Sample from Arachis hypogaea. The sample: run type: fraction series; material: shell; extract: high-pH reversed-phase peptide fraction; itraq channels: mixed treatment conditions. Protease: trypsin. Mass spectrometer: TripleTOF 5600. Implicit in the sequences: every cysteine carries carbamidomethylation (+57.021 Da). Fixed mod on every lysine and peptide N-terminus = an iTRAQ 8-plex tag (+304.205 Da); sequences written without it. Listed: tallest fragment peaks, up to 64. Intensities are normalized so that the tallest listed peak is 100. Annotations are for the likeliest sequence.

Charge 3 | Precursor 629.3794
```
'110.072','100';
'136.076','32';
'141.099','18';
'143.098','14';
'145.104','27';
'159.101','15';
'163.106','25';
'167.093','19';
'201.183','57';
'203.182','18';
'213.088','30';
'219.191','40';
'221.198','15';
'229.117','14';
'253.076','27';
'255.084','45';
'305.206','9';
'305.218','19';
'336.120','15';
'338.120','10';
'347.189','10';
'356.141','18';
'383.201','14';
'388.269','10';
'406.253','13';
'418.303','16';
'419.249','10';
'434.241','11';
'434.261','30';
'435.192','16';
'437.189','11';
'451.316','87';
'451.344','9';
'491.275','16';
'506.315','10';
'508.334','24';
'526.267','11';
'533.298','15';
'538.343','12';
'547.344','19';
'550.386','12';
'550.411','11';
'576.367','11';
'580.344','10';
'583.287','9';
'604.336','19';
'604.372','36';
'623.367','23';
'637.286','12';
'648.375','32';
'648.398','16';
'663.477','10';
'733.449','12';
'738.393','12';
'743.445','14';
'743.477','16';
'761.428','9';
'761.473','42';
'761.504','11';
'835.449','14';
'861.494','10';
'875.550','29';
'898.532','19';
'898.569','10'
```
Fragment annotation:
ion	m/z
y(1) +K	451.316
y(2) +V	550.386
y(3) +L	663.477
y(5) +PD	875.550
b(1) +E	434.261
b(2) +L	547.344
b(3) +T	648.398
b(4) +I	761.473
b(5) +H	898.532
b(6)++ +I	506.315
b(4)-H2O	743.477
a(1)	406.253
imm(H)	110.072
Suggested sequence: ELTIHIPDLVK - 0.99
Mass error: -17.7 ppm; Intensity explained: 31%; Backbone bonds with an ion: 9 of 10; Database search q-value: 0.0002; From protein: Alpha/beta hydrolase fold-3 domain-containing protein (Ahy_A05g025005, A0A445D7C7); Position in protein: 13-23; Organism: Arachis hypogaea; Measured neutral mass: 1885.116 Da; Stretches of unproven order: P7-D8